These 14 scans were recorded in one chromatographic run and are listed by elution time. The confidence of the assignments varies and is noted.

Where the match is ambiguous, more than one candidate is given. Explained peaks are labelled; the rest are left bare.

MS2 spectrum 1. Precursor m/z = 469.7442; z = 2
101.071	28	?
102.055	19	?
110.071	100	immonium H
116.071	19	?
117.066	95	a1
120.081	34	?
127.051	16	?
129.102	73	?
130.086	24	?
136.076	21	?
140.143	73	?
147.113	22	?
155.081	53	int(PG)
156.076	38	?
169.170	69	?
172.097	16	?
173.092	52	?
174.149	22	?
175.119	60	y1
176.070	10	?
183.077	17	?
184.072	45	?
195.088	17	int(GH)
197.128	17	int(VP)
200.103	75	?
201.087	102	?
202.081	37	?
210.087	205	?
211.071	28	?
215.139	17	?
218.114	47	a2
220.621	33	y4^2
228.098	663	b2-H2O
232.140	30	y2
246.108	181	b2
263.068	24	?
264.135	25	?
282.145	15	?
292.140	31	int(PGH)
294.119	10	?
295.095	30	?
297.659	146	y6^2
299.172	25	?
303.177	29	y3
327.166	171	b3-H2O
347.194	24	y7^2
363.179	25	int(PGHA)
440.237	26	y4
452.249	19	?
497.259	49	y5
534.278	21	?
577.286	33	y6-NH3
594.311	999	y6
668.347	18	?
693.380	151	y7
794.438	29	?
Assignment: [Carbamidomethyl]-STVPGHAGR
How sure: moderate

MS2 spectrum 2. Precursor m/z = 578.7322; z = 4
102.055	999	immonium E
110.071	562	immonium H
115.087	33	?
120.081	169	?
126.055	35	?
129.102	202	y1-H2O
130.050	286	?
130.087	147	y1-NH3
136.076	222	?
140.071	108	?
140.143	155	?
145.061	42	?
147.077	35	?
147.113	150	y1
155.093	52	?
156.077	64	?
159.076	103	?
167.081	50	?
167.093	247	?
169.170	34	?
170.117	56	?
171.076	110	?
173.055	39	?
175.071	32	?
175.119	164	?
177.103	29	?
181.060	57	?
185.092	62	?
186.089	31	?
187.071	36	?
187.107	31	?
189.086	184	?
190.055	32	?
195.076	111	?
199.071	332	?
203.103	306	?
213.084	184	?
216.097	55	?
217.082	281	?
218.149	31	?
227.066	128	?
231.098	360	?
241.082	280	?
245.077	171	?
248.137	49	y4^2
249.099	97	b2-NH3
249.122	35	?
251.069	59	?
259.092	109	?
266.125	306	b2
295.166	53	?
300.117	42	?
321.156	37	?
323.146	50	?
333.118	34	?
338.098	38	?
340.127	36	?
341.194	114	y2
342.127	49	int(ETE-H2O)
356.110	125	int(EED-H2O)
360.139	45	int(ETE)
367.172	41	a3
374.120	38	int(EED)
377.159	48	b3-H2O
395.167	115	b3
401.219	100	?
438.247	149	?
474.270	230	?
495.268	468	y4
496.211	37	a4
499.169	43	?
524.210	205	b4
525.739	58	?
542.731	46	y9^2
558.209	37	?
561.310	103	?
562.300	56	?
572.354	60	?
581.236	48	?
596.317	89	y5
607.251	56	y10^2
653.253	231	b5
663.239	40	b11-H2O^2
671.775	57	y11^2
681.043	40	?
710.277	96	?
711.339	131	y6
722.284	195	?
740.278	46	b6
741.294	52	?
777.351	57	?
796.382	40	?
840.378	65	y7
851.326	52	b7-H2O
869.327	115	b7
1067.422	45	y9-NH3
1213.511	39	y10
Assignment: HQEEESETEEDEEDTPGH[Carbamidomethyl]K
How sure: moderate

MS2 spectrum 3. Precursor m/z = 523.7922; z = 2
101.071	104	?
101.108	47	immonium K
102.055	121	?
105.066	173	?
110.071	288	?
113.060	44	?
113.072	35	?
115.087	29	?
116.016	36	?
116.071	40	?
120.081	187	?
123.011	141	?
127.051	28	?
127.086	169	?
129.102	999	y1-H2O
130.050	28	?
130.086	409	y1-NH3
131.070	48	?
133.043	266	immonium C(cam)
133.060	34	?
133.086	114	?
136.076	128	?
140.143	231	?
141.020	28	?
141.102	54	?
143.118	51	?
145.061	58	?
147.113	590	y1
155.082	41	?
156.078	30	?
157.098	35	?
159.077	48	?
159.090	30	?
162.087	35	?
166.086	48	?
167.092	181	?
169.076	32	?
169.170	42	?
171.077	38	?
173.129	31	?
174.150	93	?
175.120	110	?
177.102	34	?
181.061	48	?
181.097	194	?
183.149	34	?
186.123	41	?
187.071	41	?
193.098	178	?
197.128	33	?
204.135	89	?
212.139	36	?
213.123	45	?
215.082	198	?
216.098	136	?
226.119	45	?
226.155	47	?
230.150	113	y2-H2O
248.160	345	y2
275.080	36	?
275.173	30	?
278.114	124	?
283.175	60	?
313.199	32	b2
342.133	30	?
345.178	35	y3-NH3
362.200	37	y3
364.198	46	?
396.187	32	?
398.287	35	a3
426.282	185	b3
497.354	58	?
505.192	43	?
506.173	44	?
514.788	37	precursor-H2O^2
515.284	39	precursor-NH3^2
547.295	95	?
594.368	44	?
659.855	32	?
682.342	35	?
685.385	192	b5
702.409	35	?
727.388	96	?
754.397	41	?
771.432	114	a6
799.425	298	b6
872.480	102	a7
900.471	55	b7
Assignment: [Carbamidomethyl]-RVIVC[Carbamidomethyl]NTK
How sure: weak

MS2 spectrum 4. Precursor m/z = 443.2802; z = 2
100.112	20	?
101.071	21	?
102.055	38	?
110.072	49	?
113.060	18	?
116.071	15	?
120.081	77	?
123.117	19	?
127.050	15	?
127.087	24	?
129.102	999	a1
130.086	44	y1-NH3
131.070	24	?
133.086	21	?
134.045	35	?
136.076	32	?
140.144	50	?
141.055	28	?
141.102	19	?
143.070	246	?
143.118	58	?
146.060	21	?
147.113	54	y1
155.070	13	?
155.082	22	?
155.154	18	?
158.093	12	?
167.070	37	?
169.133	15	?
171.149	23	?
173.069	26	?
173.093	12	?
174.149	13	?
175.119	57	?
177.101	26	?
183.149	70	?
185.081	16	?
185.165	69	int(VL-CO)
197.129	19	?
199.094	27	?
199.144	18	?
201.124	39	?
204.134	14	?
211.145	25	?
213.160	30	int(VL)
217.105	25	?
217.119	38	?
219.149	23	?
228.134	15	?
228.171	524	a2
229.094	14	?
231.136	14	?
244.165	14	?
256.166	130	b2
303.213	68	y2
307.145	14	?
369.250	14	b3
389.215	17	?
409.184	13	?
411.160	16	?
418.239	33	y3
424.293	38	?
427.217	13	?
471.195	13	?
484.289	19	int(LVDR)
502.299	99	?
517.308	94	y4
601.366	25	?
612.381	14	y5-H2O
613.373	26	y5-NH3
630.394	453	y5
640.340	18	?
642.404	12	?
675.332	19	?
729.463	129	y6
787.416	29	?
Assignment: [Carbamidomethyl]-VVLVDRK
How sure: strong
Calculated monoisotopic mass: 884.5444 Da

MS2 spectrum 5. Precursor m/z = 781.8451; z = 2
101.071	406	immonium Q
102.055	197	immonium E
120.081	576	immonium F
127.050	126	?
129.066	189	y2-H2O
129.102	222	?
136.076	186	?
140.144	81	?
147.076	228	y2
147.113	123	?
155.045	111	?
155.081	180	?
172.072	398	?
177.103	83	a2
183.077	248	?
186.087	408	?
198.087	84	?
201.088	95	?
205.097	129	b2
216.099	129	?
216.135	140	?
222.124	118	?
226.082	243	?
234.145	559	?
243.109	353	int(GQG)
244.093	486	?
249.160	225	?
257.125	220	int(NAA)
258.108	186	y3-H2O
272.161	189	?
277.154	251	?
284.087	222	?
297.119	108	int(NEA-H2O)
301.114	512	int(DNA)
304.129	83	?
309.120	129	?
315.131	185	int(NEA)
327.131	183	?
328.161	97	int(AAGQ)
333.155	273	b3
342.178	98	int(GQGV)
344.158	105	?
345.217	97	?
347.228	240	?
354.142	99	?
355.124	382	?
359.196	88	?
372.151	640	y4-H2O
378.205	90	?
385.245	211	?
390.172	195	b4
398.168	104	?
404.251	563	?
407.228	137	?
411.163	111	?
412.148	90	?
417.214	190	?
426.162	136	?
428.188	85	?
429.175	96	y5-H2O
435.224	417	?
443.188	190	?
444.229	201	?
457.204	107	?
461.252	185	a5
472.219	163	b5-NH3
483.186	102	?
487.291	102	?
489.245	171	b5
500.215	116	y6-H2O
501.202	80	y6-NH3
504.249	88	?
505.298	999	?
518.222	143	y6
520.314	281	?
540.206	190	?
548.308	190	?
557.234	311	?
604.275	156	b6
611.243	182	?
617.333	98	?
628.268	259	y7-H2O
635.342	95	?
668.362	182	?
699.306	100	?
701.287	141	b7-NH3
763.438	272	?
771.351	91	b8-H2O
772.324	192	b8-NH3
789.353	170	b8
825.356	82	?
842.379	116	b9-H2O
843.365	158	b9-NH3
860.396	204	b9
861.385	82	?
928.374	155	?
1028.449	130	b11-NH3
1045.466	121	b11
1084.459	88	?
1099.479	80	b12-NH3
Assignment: FGQGVDNAAGQAGNEAG
How sure: very strong
Calculated monoisotopic mass: 1561.6757 Da

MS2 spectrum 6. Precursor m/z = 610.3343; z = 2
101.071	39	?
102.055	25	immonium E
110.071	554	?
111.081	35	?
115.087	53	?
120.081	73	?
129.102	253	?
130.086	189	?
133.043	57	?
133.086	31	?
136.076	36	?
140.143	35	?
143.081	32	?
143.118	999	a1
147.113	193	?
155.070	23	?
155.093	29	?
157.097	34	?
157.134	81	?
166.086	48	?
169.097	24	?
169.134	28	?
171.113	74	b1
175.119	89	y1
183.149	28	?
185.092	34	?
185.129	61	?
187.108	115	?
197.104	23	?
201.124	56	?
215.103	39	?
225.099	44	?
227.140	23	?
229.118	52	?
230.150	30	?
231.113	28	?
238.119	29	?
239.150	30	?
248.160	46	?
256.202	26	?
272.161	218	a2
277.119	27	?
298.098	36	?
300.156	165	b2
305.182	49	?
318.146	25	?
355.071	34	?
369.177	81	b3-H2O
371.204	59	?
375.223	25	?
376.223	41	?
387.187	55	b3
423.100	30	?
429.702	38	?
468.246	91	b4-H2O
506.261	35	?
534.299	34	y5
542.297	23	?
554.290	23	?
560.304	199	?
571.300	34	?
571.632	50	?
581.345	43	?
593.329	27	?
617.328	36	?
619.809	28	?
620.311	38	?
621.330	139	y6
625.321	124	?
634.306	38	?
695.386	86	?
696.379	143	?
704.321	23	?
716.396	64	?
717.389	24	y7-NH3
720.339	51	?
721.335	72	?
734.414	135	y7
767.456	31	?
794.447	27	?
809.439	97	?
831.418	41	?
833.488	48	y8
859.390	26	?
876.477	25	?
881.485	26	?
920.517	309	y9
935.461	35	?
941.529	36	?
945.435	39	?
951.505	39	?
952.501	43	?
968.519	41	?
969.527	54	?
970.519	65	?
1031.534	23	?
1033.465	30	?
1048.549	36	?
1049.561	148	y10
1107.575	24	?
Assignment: [Carbamidomethyl]-IESVLSSSGKR
How sure: strong
Calculated monoisotopic mass: 1218.6568 Da

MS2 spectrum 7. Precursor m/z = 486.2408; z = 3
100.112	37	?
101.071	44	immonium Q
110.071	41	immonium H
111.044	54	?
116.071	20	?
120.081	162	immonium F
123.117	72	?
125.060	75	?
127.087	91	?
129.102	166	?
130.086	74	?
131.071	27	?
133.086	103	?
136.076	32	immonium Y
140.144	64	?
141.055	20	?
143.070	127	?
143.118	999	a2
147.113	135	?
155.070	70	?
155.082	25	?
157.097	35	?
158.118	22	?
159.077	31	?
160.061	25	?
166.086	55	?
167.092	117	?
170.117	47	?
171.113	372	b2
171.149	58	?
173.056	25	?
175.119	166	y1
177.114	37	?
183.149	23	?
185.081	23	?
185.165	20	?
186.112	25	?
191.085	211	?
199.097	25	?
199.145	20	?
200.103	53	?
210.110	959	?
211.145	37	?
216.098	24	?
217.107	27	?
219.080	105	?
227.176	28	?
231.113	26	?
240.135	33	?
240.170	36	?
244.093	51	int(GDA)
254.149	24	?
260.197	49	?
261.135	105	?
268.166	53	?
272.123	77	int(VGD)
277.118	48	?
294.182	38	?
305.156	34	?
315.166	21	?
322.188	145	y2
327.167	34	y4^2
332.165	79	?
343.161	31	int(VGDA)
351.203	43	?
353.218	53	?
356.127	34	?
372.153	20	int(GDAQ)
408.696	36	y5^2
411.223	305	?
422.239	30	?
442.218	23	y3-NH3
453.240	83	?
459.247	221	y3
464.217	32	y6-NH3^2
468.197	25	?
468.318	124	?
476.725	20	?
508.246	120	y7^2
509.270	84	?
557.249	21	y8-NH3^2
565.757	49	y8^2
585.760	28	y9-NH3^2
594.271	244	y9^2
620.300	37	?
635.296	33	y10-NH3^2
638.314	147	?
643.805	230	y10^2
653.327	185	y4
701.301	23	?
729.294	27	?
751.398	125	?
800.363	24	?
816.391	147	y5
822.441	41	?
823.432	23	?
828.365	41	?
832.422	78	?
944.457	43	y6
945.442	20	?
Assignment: AVVGDAQYH[Carbamidomethyl]HFR
How sure: moderate

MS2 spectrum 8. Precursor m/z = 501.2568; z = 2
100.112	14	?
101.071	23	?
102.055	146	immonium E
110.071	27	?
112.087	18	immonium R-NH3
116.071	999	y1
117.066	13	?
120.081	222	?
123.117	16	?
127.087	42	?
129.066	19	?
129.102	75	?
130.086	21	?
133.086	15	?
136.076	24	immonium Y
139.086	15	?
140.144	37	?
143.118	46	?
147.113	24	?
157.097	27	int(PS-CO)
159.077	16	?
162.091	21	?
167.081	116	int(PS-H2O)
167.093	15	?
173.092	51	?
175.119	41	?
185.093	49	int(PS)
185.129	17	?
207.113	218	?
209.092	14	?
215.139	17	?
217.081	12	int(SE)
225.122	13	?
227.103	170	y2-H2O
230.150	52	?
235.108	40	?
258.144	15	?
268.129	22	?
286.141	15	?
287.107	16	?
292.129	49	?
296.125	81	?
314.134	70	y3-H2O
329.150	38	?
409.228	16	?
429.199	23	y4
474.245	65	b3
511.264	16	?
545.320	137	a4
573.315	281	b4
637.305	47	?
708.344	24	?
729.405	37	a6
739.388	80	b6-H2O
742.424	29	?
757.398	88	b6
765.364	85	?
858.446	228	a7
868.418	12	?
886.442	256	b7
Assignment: [Carbamidomethyl]-RPYVPSEP
How sure: weak

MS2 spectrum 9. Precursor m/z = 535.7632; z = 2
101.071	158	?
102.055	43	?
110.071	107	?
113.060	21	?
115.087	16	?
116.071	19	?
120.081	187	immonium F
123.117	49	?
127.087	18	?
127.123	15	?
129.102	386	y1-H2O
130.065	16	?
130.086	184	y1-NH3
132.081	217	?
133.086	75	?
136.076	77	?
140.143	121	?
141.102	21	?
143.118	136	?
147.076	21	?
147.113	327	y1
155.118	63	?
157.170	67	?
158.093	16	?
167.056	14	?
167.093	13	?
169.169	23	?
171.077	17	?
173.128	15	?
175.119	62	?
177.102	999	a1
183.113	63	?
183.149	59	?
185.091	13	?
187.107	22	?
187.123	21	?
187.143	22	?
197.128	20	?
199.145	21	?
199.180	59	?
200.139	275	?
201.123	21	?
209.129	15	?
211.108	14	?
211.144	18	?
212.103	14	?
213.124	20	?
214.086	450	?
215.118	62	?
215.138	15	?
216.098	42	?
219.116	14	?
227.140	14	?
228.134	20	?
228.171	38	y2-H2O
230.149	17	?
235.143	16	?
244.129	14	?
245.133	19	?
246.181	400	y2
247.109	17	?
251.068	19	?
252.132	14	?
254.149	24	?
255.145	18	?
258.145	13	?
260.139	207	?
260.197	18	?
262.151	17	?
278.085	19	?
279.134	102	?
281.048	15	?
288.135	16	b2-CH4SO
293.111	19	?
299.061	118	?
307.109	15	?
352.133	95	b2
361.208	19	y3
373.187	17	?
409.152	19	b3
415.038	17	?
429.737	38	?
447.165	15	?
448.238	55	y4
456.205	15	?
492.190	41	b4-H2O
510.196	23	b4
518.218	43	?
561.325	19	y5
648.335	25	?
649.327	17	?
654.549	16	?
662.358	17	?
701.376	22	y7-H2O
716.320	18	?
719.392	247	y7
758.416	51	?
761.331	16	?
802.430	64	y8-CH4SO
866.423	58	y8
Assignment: [Carbamidomethyl]-FM[Oxidation]GTISDVK
How sure: strong
Calculated monoisotopic mass: 1069.5114 Da

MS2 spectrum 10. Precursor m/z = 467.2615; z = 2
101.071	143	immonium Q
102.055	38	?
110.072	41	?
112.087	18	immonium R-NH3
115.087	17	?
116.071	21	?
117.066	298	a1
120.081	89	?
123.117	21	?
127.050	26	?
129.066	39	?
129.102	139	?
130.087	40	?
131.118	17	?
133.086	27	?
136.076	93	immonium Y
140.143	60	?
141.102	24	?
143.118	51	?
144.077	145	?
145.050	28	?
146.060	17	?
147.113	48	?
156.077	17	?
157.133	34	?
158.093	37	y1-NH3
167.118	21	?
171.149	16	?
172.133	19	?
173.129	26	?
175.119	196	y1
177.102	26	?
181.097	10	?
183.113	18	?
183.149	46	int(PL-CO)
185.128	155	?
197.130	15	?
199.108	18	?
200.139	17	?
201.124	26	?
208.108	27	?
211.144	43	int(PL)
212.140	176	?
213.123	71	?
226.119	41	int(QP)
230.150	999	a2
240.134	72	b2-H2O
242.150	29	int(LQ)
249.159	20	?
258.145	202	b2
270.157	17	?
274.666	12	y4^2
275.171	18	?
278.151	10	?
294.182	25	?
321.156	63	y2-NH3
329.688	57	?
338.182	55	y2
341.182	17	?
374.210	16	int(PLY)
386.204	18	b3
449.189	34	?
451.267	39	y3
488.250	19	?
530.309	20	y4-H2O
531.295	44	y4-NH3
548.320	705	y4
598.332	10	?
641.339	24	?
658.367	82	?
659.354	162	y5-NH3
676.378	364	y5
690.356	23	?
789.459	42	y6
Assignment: [Carbamidomethyl]-SLQPLYR
How sure: strong
Calculated monoisotopic mass: 932.5080 Da

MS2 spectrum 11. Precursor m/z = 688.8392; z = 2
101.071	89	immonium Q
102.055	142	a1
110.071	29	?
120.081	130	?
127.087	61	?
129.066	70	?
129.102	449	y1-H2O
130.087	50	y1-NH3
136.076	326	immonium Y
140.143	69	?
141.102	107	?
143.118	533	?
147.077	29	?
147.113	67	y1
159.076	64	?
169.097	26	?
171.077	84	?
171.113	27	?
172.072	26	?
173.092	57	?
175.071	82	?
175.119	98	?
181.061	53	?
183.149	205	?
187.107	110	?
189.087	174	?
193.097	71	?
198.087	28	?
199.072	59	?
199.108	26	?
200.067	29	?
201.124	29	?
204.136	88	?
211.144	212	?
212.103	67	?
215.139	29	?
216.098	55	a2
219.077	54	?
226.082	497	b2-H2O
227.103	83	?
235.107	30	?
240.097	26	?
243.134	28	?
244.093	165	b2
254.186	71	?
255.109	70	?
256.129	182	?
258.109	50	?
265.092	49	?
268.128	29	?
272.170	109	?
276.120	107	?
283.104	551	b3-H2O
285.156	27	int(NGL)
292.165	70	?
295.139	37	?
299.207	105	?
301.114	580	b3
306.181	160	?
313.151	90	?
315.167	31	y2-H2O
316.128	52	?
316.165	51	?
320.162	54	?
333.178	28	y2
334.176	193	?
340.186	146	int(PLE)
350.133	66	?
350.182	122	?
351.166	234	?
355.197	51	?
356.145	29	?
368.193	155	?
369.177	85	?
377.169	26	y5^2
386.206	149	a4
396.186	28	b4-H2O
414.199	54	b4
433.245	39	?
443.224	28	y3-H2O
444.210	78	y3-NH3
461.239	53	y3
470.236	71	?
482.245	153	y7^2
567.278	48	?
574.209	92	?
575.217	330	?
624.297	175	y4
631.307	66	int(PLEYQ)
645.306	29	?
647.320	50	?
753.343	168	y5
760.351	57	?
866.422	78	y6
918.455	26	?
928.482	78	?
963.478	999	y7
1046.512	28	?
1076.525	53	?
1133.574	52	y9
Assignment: ENGLPLEYQE[Carbamidomethyl]K
How sure: moderate

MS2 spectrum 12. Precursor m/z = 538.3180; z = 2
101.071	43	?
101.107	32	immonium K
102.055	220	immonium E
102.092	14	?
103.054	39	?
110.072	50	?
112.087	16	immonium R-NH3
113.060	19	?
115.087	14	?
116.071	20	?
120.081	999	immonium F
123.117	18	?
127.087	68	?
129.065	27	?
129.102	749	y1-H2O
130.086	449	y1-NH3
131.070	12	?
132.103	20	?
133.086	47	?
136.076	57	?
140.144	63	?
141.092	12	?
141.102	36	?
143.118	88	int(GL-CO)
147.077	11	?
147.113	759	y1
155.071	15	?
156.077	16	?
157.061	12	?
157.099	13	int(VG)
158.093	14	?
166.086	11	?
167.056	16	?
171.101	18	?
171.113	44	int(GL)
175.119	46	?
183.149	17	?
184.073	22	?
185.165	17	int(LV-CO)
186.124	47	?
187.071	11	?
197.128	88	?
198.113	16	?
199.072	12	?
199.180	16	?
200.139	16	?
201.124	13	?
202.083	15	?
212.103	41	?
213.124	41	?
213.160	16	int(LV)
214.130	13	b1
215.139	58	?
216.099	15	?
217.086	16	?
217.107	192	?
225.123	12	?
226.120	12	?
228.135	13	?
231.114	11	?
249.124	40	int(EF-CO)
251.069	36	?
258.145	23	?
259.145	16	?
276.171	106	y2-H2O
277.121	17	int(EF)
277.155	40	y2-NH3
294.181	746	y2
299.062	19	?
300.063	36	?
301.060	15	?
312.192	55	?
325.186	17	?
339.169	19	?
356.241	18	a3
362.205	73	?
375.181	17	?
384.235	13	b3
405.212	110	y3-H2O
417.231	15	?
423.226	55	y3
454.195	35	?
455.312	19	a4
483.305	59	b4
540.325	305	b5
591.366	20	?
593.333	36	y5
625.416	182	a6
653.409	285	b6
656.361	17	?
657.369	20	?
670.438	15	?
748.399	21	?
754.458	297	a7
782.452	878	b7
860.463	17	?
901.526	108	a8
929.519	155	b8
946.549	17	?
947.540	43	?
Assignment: [Carbamidomethyl]-RGLVGIEFK
How sure: weak

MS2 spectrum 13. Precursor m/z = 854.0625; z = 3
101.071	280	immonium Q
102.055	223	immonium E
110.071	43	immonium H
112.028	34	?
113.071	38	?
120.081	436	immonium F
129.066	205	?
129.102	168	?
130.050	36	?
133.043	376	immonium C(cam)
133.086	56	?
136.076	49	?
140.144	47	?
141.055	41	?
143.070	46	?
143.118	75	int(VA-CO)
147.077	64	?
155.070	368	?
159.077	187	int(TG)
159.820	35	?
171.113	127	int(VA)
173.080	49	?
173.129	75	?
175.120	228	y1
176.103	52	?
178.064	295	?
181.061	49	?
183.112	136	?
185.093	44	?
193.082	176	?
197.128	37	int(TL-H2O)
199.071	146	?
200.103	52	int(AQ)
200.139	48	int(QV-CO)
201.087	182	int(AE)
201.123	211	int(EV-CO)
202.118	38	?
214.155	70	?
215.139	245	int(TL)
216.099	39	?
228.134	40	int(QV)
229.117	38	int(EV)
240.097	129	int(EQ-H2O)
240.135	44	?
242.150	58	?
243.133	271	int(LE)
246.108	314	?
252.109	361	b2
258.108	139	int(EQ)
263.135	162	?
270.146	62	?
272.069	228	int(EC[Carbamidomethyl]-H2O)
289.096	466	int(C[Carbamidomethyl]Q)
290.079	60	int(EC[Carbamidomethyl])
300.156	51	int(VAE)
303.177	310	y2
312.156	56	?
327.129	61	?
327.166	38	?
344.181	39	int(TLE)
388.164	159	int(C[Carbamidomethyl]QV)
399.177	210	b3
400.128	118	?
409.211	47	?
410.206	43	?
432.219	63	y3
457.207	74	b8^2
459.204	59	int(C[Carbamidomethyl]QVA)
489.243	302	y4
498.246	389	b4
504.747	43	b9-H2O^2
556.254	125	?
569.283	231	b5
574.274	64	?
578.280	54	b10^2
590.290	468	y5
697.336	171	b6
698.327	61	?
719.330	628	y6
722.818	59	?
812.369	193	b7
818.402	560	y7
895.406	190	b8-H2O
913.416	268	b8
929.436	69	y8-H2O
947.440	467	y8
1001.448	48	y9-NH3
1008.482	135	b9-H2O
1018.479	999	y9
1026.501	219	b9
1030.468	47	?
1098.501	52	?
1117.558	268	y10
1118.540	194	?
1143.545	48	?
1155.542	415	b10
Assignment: [Carbamidomethyl]-GHFVAQDTLEC[Carbamidomethyl]QVAEVETGEQR
How sure: weak
Other possibilities: GH[Carbamidomethyl]FVAQDTLEC[Carbamidomethyl]QVAEVETGEQR (very weak)
Same sequence; the site is what is uncertain.

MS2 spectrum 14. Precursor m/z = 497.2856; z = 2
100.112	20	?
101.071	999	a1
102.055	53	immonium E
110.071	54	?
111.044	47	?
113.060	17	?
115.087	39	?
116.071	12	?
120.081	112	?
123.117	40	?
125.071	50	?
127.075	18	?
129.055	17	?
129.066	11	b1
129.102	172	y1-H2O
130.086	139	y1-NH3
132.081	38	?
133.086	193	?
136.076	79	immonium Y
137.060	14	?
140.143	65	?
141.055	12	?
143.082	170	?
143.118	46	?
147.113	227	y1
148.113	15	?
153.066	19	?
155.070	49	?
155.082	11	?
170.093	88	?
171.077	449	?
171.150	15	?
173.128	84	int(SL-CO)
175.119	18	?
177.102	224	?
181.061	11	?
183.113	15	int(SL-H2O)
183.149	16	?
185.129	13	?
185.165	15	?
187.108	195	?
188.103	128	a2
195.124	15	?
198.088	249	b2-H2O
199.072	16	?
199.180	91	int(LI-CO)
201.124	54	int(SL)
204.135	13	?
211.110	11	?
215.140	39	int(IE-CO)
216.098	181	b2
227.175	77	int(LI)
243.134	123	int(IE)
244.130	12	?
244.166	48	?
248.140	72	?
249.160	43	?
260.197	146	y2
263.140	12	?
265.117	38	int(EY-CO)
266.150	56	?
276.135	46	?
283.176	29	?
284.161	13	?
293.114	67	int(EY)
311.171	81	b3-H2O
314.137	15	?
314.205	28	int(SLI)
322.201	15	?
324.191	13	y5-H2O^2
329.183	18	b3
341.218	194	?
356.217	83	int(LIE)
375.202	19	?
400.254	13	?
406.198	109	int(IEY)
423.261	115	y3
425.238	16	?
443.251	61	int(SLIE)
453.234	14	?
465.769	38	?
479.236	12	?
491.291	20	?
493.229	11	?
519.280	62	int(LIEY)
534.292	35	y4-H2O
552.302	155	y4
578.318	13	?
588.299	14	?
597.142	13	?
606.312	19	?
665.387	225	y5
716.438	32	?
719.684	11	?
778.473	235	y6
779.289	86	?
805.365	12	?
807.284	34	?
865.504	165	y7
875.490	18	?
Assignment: [Carbamidomethyl]-ASLIEYIK
How sure: strong
Calculated monoisotopic mass: 992.5542 Da

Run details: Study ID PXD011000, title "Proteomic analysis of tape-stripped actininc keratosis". Origin (species): Homo sapiens. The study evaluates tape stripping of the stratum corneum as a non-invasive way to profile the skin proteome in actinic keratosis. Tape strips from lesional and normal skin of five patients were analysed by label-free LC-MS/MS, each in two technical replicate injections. Tape-stripped stratum corneum; RapiGest extraction with sonication and heating, TCEP reduction, iodoacetamide alkylation, trypsin digestion, Oasis HLB desalting; label-free LC-MS/MS on Q Exactive. Sample conditions: material: skin stratum corneum (tape strip); clinical group: actinic keratosis lesion. Digested with trypsin. Peptides were fragmented with HCD and the spectra were recorded on Q Exactive.